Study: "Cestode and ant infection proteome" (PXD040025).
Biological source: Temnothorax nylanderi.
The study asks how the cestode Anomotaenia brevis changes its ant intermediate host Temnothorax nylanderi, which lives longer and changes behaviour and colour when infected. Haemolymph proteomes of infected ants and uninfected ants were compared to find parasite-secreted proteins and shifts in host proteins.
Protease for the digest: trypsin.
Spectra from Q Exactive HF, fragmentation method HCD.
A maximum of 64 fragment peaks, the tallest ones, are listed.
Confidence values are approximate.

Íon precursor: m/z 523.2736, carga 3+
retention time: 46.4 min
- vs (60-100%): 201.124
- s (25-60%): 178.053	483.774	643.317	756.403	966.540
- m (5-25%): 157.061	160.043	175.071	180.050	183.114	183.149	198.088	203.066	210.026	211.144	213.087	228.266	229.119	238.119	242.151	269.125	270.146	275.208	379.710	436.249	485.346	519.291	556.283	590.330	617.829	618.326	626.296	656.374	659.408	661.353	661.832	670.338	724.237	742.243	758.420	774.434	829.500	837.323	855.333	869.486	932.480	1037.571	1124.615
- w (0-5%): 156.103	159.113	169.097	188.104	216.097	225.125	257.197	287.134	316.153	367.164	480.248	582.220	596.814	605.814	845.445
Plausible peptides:
  SDIQSAPLLSSH[+57.0215]QK (70%)
  something else (30%)
Precursor neutral mass: 1566.799 Da
Peak assignments: 966.54 = y8, 643.32 = y5, 483.77 = y8^2, 756.40 = y6, 203.07 = b2, 869.49 = y7, 618.33 = y11-NH3^2, 175.07 = a2, 556.28 = y4, 1124.62 = y10, 617.83 = y11-H2O^2, 519.29 = y9^2, 269.13 = int. QSA-H2O, 1037.57 = y9, 626.30 = y5-NH3, 287.13 = int. QSA, 316.15 = b3